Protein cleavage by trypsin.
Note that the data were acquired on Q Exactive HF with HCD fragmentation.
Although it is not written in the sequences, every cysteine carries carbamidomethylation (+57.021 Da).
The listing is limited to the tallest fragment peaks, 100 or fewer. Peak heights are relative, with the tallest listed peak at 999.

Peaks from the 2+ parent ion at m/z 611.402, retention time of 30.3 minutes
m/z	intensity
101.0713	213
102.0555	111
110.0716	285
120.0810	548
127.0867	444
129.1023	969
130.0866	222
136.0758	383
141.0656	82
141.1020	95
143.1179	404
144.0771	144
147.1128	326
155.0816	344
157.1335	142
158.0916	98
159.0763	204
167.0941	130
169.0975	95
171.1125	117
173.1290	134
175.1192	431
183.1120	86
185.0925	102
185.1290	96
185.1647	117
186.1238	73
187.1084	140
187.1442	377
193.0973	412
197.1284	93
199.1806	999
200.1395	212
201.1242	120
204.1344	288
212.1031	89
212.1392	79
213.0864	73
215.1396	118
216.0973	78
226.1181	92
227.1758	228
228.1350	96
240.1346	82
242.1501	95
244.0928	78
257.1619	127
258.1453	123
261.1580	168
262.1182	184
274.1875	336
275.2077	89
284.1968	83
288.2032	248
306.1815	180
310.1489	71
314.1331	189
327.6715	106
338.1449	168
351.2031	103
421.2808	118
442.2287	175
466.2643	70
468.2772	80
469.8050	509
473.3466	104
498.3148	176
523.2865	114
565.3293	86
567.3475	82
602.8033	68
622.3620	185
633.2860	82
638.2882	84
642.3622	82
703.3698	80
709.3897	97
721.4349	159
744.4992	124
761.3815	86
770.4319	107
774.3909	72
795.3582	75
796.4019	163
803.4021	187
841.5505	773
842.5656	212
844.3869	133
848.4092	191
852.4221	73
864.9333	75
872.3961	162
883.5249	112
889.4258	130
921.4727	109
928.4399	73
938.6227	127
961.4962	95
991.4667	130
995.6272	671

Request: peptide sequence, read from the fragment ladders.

The neutral mass of the precursor (m/z 611.402, 2+) is 1220.789 Da.

y ions read from the C-terminal end; the starting point is water plus a proton (19.018):
y1 147.1128: +128.0950 = K
y2 275.2077: +128.0949 = K
y4 473.3466: +198.1389 = tentatively V + V
y 744.4992: +271.1526 = an unread stretch
y 841.5505: +97.0513 = P
y 995.6272: +154.0767 = a gap that fits G + P (order open)
Mass difference, last y ion to MH+: 226.17 = tentatively L/I + L/I

Beginning at a proton (1.007), read the b ions from the N-terminus:
b2 227.1758: +226.1685 = tentatively L/I + L/I
b3 284.1968: +57.0210 = G
b 565.3293: +281.1325 = an unread stretch

Between the cleavages of b 284.1968 and y 841.5505, by the precursor mass: 97.06 = P
Between the cleavages of b 565.3293 and y 744.4992, by the precursor mass: 87.02 = S
Between the cleavages of b 565.3293 and y 473.3466, by the precursor mass: 184.13 = a gap that fits A + L/I (order open)

These steps get as far as (226.1685 Da)GPPS(184.13 Da)(198.1389 Da)KK, leaving the gaps open.

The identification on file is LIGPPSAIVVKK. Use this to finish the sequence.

LI accounts for the 226.1685 gap (calc. 226.168).
AI accounts for the 184.13 gap (calc. 184.121).
VV accounts for the 198.1389 gap (calc. 198.137).
Calculated mass 1220.786 Da; observed 1220.789 Da.

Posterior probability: 0.99
Annotation: 199.1806: a2 | 129.1023: y1-18 | 841.5505: y8 | 995.6272: y10 | 469.8050: y9^2 | 147.1128: y1 | 227.1758: b2 | 130.0866: y1-17 | 498.3148: y10^2 | 744.4992: y7 | 421.2808: y8^2 | 473.3466: y4 | 275.2077: y2 | 565.3293: b6 | 284.1968: b3 | 567.3475: int PSAIVV | 466.2643: int PPSAI